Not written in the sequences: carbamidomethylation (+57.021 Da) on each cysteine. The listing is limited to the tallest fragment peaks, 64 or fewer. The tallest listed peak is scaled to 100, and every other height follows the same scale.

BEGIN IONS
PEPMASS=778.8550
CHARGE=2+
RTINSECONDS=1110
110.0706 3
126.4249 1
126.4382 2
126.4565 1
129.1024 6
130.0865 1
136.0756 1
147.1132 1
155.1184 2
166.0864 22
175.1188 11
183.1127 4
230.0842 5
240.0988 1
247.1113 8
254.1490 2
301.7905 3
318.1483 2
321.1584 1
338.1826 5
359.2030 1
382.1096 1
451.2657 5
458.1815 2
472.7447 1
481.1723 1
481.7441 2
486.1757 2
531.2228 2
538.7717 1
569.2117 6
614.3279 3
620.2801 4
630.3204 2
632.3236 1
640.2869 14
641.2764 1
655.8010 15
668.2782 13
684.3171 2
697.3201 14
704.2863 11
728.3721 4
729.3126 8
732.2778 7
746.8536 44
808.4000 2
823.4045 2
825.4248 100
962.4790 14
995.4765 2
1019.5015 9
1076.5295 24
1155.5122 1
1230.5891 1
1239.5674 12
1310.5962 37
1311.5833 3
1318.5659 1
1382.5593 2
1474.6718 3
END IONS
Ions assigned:
y1 +R	175.12
y2 +Y	338.18
y3 +L	451.27
y4 +Y	614.33
y5 +N	728.37
y6 +P	825.42
y7 +H	962.48
y7++	481.74
y8 +G	1019.50
y9 +G	1076.53
y9++	538.77
y10 +M[+31.9898]	1239.57
y10++	620.28
y11 +A	1310.60
y11++	655.80
y12++ +M[+15.9949]	729.31
b2 +VM[+15.9949]	247.11
b3 +A	318.15
b4 +M[+31.9898]	481.17
b7 +GGH	732.28
y2-NH3	321.16
y6-NH3	808.40
y12-CH4SO++	697.32
b2-CH4SO	183.11
b3-CH4SO	254.15
b6-CH4SO	531.22
b7-CH4SO	668.28
a7	704.29
parent-CH4SO++	746.85
internal-M[+15.9949]AM[+31.9898]	382.11
imm H	110.07
imm Y	136.08
Best match: VM[+15.9949]AM[+31.9898]GGHPNYLYR [90%]
PTMs: oxidation on M2 and dioxidation on M4 | Chemical formula: C67H101N19O20S2 | Calculated mass: 1555.6912 Da | Explained intensity: 80% | Bond coverage: 12 of 12 | Source protein: Protein phosphatase PP2A regulatory subunit A (SMACR_01919, A0A8S8ZHQ9) | Protein positions: 485-497 | Order taken from the database: none

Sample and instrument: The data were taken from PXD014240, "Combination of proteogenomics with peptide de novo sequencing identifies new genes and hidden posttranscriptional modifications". Sample origin: Sordaria macrospora. The sample: strain: R19027 (wild type); genotype: wild type; genome: PRJNA391581; material: mycelium; time: 7 days; medium: BMM liquid medium; method: trypsin digestion, pH 8. Proteolytic enzyme: trypsin.